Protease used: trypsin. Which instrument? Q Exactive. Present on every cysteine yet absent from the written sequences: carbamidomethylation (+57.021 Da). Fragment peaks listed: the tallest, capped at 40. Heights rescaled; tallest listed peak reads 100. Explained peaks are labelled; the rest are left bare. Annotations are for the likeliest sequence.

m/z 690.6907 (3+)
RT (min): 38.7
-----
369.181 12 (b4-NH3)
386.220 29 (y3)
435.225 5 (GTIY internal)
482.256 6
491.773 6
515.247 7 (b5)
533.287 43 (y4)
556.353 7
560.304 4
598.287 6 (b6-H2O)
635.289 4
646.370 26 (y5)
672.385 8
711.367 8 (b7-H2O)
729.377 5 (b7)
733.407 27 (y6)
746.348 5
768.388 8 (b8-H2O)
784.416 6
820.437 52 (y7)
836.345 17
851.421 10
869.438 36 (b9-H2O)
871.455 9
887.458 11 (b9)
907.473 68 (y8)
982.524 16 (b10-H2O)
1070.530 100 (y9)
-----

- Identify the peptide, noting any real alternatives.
  TQGVETLGTIYSSSLFPNR (99%)

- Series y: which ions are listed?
  y3, y4, y5, y6, y7, y8 and y9.

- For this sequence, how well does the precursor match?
  We calculate m/z 690.6883, so the error is +3.5 ppm.